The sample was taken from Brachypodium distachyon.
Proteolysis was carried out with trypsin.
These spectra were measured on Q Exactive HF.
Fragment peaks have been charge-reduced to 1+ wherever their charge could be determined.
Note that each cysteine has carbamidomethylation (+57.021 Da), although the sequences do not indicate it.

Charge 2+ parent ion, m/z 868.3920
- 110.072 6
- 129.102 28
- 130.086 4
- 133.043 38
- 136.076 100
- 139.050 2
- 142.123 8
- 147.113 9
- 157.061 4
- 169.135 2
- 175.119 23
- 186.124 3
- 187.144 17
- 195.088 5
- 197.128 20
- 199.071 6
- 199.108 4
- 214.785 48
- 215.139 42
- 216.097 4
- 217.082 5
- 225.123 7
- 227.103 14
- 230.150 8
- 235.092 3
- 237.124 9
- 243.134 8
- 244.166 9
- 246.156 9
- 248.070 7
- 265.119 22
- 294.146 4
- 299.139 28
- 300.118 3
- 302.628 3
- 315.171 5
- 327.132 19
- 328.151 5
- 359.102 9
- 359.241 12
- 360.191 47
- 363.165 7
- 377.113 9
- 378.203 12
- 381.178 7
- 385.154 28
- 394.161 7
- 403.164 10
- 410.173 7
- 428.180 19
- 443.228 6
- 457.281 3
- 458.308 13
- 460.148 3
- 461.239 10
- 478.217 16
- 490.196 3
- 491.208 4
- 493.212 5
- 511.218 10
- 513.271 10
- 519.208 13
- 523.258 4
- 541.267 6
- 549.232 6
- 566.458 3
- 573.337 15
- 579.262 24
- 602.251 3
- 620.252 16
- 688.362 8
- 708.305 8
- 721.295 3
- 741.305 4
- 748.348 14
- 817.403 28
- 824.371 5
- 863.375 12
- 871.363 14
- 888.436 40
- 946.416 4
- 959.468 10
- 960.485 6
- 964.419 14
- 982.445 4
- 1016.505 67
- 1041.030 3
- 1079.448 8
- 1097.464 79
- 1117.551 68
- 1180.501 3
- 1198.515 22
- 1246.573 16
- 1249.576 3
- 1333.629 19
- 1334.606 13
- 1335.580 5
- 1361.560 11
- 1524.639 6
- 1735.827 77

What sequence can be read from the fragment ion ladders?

The precursor ion at m/z 868.3920 carries charge 2+, so its neutral mass is 1734.769 Da.

Reading the y ions from the C-terminus, with water plus a proton (19.018) as the start:
y1 175.119: +156.101 = R
y2 246.156: +71.037 = A
y3 359.241: +113.085 = L/I
y4 458.308: +99.067 = V
y5 573.337: +115.029 = D
y6 688.362: +115.025 = D
y7 817.403: +129.041 = E
y8 888.436: +71.033 = A
y9 959.468: +71.032 = A
y10 1016.505: +57.037 = G
y11 1117.551: +101.046 = T
y13 1333.629: +216.078 = a gap, perhaps D + T, or E + S
Delta (MH+ - last y): 402.15 = an unread stretch

The b series goes from the N-terminus, and its starting value is a proton (1.007):
b2 243.134: +242.127 = a gap, perhaps E + L/I, or K + N
b3 403.164: +160.030 = C(+57.02)
b4 490.196: +87.032 = S

Between the cleavages of b 490.196 and y 1117.551, by the precursor mass: 129.04 = E

These steps get as far as [242.127 Da]CSETGAAEDDVLAR, leaving the gaps open. Any L could be I.

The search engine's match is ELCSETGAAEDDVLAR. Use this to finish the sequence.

242.127 Da is EL, whose residues add up to 242.127.
Its calculated mass is 1734.773 Da, and the precursor gives 1734.769.

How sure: 0.99
Fragment matches: y1 = 175.119 | y2 = 246.156 | y3 = 359.241 | y4 = 458.308 | y5 = 573.337 | y6 = 688.362 | y7 = 817.403 | y8 = 888.436 | y9 = 959.468 | y10 = 1016.505 | y11 = 1117.551 | y13 = 1333.629 | b2 = 243.134 | b3 = 403.164 | b4 = 490.196 | b2-H2O = 225.123 | b3-H2O = 385.154 | a2 = 215.139 | internal CSE-H2O = 359.102 | internal CSE = 377.113 | imm C(cam) = 133.043